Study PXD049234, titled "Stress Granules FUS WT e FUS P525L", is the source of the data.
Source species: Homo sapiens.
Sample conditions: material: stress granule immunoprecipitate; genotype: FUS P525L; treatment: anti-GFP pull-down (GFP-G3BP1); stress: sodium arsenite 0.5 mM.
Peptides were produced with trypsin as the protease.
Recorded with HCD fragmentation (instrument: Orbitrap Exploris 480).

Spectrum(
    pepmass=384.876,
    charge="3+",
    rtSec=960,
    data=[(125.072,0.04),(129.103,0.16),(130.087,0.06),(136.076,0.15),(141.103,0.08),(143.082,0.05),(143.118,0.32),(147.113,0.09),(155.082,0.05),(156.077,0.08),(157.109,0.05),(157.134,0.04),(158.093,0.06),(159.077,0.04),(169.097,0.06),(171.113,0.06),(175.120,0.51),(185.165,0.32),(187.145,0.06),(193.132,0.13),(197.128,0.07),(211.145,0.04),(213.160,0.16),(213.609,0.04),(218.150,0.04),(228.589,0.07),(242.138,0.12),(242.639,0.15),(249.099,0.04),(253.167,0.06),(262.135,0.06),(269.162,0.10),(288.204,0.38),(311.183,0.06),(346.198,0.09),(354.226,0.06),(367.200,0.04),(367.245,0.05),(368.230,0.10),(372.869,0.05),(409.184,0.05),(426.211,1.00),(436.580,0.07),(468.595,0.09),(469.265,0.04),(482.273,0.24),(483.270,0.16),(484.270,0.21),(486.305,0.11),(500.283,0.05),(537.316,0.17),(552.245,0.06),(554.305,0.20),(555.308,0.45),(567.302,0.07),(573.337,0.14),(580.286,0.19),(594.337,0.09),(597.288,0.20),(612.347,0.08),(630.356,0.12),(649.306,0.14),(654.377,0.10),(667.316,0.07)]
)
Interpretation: RPGDPGSTPLR - high, 99%
Theoretical neutral mass: 1151.6047 Da; Matched intensity: 40%; Backbone bonds with an ion: 8 of 10; Taxon: Homo sapiens
Peak identities: 426.21 -> b(4), 175.12 -> y(1), 288.20 -> y(2), 580.29 -> b(6), 573.34 -> y(5), 649.31 -> b(7)-H2O, 193.13 -> y(3)++, 630.36 -> y(6), 486.31 -> y(4), 368.23 -> y(3)-NH3, 612.35 -> y(6)-H2O, 667.32 -> b(7), 158.09 -> y(1)-NH3, 262.14 -> b(5)++, 311.18 -> b(3), 157.11 -> y(1)-H2O, 409.18 -> b(4)-NH3, 367.25 -> y(3)-H2O, 213.61 -> b(4)++